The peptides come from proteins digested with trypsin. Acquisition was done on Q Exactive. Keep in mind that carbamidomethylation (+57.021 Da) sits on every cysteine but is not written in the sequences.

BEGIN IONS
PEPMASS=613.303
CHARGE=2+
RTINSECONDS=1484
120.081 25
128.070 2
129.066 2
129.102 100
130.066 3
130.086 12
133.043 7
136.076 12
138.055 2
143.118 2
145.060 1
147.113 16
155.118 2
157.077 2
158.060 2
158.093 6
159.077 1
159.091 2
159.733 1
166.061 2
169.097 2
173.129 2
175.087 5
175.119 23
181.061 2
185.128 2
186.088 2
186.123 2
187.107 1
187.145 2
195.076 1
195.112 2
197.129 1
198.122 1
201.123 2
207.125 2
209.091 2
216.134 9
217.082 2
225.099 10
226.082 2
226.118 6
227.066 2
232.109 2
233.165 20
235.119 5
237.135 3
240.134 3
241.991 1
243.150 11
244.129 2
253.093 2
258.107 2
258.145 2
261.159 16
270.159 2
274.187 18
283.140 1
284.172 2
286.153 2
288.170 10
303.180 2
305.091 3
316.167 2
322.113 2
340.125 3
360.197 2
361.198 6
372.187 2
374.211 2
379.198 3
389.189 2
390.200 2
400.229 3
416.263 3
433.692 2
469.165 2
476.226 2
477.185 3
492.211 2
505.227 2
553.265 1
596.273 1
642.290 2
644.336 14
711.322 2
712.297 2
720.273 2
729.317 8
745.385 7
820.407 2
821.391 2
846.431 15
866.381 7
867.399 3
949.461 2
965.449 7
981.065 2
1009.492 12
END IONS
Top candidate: FLVHSHDENK, 99%
Mods: none; Formula: C54H80N16O17; Monoisotopic mass: 1224.5887 Da; Cleavages seen: 8 of 9; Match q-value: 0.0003; Precursor neutral mass: 1224.591 Da; Residues the ladder does not order: F1-L2
Peak labels:
120.081	F immonium
129.102	y1-18
130.086	y1-17
147.113	y1
233.165	a2
243.150	b2-18
244.129	y2-17
261.159	b2
322.113	int(SHD-18)
340.125	int(SHD)
361.198	b6^2+
372.187	y3-18
390.200	y3
433.692	y7^2+
477.185	int(HSHD)
505.227	y4
642.290	y5
712.297	y6-17
729.317	y6
866.381	y7
965.449	b8